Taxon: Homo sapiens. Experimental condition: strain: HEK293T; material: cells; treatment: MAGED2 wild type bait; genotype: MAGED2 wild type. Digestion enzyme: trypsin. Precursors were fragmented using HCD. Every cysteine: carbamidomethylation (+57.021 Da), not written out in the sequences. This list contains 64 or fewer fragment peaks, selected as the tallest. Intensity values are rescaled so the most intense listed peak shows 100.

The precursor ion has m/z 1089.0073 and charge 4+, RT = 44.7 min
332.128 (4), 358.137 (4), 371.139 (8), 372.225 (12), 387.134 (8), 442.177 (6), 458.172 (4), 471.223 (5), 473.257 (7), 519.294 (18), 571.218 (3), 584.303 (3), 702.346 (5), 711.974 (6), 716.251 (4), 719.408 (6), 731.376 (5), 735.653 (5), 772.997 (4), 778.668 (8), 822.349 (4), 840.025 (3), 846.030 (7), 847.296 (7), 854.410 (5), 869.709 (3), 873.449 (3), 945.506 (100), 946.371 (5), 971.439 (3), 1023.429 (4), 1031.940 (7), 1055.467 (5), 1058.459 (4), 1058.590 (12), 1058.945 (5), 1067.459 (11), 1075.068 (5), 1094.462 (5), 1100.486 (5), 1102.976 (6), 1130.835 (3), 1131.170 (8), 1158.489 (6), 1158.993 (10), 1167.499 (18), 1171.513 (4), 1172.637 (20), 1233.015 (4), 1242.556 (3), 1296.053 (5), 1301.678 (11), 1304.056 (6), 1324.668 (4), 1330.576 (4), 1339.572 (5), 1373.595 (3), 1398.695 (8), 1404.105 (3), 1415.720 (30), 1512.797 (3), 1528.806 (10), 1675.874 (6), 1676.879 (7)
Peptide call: QQMAEEM(+15.99)VEAAGEDERELAAEMAAAFLNENLPESIFGAPK, uncertain, 55%; QQM(+15.99)AEEMVEAAGEDERELAAEMAAAFLNENLPESIFGAPK, outside chance, 35%
Source protein: Splicing factor 3B subunit 3 (SF3B3, Q15393) | Taxon: Homo sapiens | Observed mass: 4352.000 Da
Assignments under the best match: y_4 372.23, y_5 519.29, y_7 719.41, y_9 945.51, y_9++ 473.26, y_10 1058.59, y_11 1172.64, y_12 1301.68, y_13 1415.72, y_14 1528.81, y_15 1675.87, b_18++ 1031.94, b_19++ 1067.46, b_20++ 1102.98, b_21++ 1167.50, b_22++ 1233.02, b_24++ 1304.06, b_25++ 1339.57, y_13-NH3 1398.70, b_3-NH3 371.14, b_4-NH3 442.18, b_5-NH3 571.22, b_7-NH3 847.30, b_8-NH3 946.37, b_18-NH3++ 1023.43, b_19-H2O++ 1058.46, b_19-NH3++ 1058.95, b_20-NH3++ 1094.46, b_21-H2O++ 1158.49, b_21-NH3++ 1158.99, b_25-H2O++ 1330.58, b_26-H2O++ 1404.11, internal MAE 332.13, internal NEN 358.14, internal LNEN 471.22, y_15 M+1 1676.88